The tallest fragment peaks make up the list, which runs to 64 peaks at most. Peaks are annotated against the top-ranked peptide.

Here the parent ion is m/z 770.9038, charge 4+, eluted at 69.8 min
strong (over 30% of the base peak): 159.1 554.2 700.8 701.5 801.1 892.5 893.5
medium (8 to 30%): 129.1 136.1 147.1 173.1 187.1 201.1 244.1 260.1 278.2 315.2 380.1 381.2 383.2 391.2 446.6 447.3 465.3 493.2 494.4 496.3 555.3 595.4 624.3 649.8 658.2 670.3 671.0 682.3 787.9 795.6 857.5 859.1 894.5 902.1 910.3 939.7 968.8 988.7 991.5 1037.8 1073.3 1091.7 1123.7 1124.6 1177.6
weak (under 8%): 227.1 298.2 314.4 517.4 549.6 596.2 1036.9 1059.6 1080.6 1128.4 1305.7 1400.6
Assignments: 383.2 -> y3, 595.4 -> y5, 682.3 -> y6, 892.5 -> y8, 991.5 -> y9, 496.3 -> y9++, 1177.6 -> y11, 1305.7 -> y13, 1059.6 -> y20++, 1128.4 -> y21++, 187.1 -> b2, 315.2 -> b3, 517.4 -> b5, 159.1 -> a2, 700.8 -> y14-H2O++ or y20-H2O+++, 893.5 -> y8 13C
Putative IDs:
  SVQMAPLVHDIQSQQLGASVVPLSPDHAR (99%)
Error: -0.4 ppm
Bonds covered: 12 of 28
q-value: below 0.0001
Organism: Mus musculus
Measured neutral mass: 3079.586 Da
Residues whose order the peaks leave open: S1-V2, M4-A5, P6-V8, D10-L16, G17-A18, S19-V20, P22-L23, P25-D26, H27-R29

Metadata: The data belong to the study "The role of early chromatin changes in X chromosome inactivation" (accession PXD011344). The sample was taken from Mus musculus. Conditions of this sample: strain: TX1072 female embryonic stem cell line or derived clone; material: embryonic stem cell nuclear extract; extract: anti-FLAG immunoprecipitation, on-bead digest. Proteolytic enzyme: trypsin. For these measurements the instrument was Orbitrap Fusion and fragmentation was done by HCD. MS2 resolution: low (0.5 m/z tolerance).